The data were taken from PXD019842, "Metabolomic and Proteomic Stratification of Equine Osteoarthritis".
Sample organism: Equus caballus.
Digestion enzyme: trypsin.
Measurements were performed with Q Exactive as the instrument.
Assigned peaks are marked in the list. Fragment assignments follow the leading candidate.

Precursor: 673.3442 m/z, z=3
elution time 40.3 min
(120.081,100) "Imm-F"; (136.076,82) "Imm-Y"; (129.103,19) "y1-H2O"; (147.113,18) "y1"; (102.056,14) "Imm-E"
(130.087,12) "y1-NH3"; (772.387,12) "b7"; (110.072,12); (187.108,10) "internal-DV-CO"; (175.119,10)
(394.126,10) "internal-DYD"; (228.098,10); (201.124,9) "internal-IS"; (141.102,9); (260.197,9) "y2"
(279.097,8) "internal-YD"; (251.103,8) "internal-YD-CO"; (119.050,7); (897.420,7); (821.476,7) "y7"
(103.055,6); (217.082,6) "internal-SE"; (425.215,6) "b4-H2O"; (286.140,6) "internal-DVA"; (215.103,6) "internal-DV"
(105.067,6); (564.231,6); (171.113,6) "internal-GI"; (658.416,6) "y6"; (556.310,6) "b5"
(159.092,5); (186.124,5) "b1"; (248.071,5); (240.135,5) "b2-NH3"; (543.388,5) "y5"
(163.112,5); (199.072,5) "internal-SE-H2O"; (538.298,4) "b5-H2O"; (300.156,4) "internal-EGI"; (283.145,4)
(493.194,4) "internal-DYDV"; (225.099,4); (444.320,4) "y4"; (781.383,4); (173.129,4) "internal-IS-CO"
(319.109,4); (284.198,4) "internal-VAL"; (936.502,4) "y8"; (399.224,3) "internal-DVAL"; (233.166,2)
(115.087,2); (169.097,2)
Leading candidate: [Carbamidomethyl]-KAEGISEFYDYDVALIK [0.85]
Chemical formula: C93H140N20O30; Monoisotopic mass: 2017.0044 Da; Precursor error: +3.1 ppm; Backbone bonds with an ion: 10 of 16; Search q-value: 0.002; Measured neutral mass: 2017.011 Da; Residues the ladder does not order: A2-I5, S6-E7, F8-Y9, A14-L15